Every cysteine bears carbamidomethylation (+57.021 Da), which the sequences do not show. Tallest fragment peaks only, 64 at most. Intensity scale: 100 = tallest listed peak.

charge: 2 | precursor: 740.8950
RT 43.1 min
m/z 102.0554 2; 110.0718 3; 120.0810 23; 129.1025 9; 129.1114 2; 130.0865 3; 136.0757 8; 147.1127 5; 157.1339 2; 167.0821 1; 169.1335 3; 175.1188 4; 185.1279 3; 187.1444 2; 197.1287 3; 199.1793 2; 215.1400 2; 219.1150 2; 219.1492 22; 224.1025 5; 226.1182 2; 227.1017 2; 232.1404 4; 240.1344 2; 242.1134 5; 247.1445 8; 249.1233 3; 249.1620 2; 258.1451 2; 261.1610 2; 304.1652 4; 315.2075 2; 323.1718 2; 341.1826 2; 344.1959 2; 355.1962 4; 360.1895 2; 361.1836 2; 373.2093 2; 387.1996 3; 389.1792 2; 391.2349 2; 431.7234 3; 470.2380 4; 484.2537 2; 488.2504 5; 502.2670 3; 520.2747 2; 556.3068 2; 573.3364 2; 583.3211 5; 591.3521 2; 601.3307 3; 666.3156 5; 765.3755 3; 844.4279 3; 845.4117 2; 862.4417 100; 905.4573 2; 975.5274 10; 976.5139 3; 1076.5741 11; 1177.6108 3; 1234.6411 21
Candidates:
1. FVGTTIPVSAFEGR 0.99
Modifications: none; Elemental formula: C68H105N17O20; Calculated monoisotopic mass: 1479.7722 Da; Error: +2.2 ppm; Explained intensity: 72%; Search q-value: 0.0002; Source protein: Pyruvate:ferredoxin oxidoreductase (nifJ, E6MEU9); Location: 654-667; Order taken from the database: F1-V2, P7-V8, S9-F11
Peak identities:
* 102.0554 = Imm-E
* 120.0810 = Imm-F
* 169.1335 = int. PV-CO
* 175.1188 = y1
* 187.1444 = int. TI-CO
* 197.1287 = int. PV
* 215.1400 = int. TI
* 219.1492 = a2
* 232.1404 = y2
* 240.1344 = int. VGT-H2O
* 247.1445 = b2
* 258.1451 = int. VGT
* 304.1652 = b3
* 355.1962 = int. PVSA
* 361.1836 = y3
* 373.2093 = int. GTTI
* 387.1996 = b4-H2O
* 431.7234 = y8 2+
* 488.2504 = b5-H2O
* 502.2670 = int. PVSAF
* 601.3307 = b6-H2O
* 666.3156 = y6
* 844.4279 = y8-H2O
* 845.4117 = y8-NH3
* 862.4417 = y8
* 975.5274 = y9
* 1076.5741 = y10
* 1177.6108 = y11
* 1234.6411 = y12

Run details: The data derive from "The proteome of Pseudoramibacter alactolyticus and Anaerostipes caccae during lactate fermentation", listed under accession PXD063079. The study covers Anaerostipes caccae and Pseudoramibacter alactolyticus. Recorded for this sample: material: cells; time: mid-exponential phase. Proteins were digested with trypsin. The spectra come from Q Exactive, and fragmentation was by HCD.